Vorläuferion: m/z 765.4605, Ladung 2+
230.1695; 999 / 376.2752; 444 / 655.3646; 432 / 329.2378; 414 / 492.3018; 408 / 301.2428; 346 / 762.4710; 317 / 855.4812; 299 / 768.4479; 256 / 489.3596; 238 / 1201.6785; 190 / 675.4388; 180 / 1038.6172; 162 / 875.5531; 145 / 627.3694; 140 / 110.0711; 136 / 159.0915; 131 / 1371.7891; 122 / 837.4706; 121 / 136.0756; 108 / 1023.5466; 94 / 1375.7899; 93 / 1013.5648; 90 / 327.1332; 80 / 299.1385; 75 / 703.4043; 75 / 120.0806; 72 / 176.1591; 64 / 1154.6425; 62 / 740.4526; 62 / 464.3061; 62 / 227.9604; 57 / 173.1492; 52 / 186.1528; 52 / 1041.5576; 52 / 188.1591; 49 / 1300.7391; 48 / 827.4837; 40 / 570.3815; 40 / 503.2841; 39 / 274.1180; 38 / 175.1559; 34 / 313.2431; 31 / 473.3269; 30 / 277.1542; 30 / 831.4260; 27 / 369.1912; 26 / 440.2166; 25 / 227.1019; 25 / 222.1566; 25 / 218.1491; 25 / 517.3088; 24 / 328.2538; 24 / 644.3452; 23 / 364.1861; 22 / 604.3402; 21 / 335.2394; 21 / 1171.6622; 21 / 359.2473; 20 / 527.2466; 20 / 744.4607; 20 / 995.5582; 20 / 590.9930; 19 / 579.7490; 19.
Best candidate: (+229.16)-VYYLSWLK(+229.16)
Est. probability: 99%
Modified residues: a TMT 6/10/11-plex tag on the N-terminus and a TMT 6/10/11-plex tag on K8
Molecular formula: C71[13C]8H118N12[15N]2O16
Monoisotopic mass: 1528.9059 Da
Mass error: +0.3 ppm
Matched intensity: 82%
Cleavages seen: 7 of 7
Ion assignments:
230.1695 cleaved tag
376.2752 y1
655.3646 b3
329.2378 b1
492.3018 b2
301.2428 a1
762.4710 y4
855.4812 b5
768.4479 b4
489.3596 y2
1201.6785 y7
675.4388 y3
1038.6172 y6
875.5531 y5
627.3694 a3
159.0915 W immonium
837.4706 b5-H2O
136.0756 Y immonium
1023.5466 b6-H2O
1013.5648 a6
327.1332 internal YY
299.1385 internal YY-CO
1154.6425 b7
740.4526 a4
464.3061 a2
1041.5576 b6
827.4837 a5
274.1180 internal SW
277.1542 internal YL
440.2166 internal YYL
364.1861 internal YLS
359.2473 y1-NH3
527.2466 internal YYLS
744.4607 y4-H2O

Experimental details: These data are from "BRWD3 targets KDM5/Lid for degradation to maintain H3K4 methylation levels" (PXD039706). Sample organism: Drosophila melanogaster. Experimental condition: material: embryos; time: 18-24 h after egg laying; extract: anti-HA immunoprecipitation; mixed conditions: BRWD3-HA IP and Oregon-R control IP, 3 replicates each. Digestion was done with trypsin. These are HCD spectra acquired on Orbitrap Fusion.